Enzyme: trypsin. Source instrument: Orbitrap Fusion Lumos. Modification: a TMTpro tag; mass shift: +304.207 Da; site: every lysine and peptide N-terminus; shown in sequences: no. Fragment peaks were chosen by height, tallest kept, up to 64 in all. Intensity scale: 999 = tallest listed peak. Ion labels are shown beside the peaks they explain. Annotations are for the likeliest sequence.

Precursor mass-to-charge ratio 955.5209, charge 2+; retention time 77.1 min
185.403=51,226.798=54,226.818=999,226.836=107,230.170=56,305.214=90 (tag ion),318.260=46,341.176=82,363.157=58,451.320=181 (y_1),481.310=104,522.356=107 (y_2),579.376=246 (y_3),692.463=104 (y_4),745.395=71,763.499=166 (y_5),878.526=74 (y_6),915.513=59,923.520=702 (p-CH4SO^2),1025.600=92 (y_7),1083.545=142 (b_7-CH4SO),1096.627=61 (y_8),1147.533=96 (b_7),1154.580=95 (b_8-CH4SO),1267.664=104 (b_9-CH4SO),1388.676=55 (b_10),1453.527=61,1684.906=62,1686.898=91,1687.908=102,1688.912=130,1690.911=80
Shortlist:
1) M[+15.9949]FNTAFDALGAK (near certain)
Error: +0.4 ppm; Explained intensity: 51%; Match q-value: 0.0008